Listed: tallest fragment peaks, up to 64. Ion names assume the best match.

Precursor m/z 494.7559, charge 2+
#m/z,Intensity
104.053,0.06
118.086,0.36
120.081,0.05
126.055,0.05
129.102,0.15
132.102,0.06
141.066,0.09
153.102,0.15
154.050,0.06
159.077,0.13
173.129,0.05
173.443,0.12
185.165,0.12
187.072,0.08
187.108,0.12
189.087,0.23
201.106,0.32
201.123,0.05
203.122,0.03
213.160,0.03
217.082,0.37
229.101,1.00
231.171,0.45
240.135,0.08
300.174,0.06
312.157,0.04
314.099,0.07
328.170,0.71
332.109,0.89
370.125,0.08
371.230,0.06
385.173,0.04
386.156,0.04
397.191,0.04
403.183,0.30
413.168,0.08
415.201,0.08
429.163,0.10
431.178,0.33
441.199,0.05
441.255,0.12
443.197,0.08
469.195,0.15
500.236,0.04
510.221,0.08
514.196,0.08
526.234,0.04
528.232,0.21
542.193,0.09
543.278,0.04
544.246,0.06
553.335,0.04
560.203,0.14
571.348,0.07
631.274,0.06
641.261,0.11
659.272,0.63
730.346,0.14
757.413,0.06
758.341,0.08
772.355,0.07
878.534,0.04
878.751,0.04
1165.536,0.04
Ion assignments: immonium M = 104.053, y1 = 118.086, a2 = 189.087, int. PM-CO = 201.106, y2-H2O = 213.160, b2 = 217.082, int. PM = 229.101, y2 = 231.171, int. DVP = 312.157, b3-H2O = 314.099, int. VPM = 328.170, b3 = 332.109, a4 = 403.183, b4-H2O = 413.168, b4 = 431.178, int. EDVP = 441.199, int. PMVL = 441.255, int. DVPM = 443.197, a5 = 500.236, b5-H2O = 510.221, b5 = 528.232, a6 = 631.274, b6-H2O = 641.261, b6 = 659.272, a7 = 730.346, b7 = 758.341
Suggested sequence: SEDVPMVLV
Certainty: 0.99
Modified residues: none | Elemental formula: C43H73N9O15S | Theoretical neutral mass: 987.4947 Da | Precursor mass error: +2.6 ppm | Intensity explained: 70% | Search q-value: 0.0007 | Source protein: GTPase KRas (KRAS, P01116) | Precursor neutral mass: 987.497 Da | Order not shown by the fragments: S1-E2

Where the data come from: The sample was taken from Homo sapiens. The analysis was done without digesting the sample with a protease. Instrument = Orbitrap Fusion.